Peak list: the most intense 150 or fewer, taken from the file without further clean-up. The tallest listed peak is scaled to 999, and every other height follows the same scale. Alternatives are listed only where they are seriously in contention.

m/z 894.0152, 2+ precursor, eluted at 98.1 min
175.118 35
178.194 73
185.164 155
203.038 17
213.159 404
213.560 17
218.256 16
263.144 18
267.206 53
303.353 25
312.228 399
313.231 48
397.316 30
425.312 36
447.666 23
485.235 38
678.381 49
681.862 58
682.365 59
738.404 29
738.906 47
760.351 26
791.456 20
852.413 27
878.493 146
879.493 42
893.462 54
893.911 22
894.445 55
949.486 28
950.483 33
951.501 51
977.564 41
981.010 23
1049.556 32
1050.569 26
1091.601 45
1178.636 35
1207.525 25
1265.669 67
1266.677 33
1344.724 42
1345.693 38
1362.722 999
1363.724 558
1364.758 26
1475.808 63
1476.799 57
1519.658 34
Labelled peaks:
175.118	y1
678.381	y6
791.456	y7
878.493	y8
977.564	y9
1091.601	y10
1178.636	y11
1265.669	y12
1362.722	y13
681.862	y13++
1475.808	y14
738.404	y14++
213.159	b2
312.228	b3
425.312	b4
1344.724	y13-H2O
1345.693	y13-NH3
185.164	a2
397.316	a4
485.235	internal PSSNV
313.231	b3 isotope
682.365	y13++ isotope
738.906	y14++ isotope
879.493	y8 isotope
1266.677	y12 isotope
1363.724	y13 isotope
1476.799	y14 isotope
Interpretation: VLVIPSSNVSITTSTIR (high)
Mods: none
Calculated monoisotopic mass: 1786.0200 Da
Error: -2.3 ppm
Share of listed intensity explained: 83%
From protein: Protein FAM8A1 (FAM8A1, Q9UBU6)
Protein positions: 354-370
Stretches of unproven order: V1-L2, T12-I16

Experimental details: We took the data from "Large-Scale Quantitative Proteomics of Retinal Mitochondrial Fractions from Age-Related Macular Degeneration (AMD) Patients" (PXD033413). Biological source: Homo sapiens. Protein digestion was performed with trypsin. MS instrument: Orbitrap Fusion Lumos.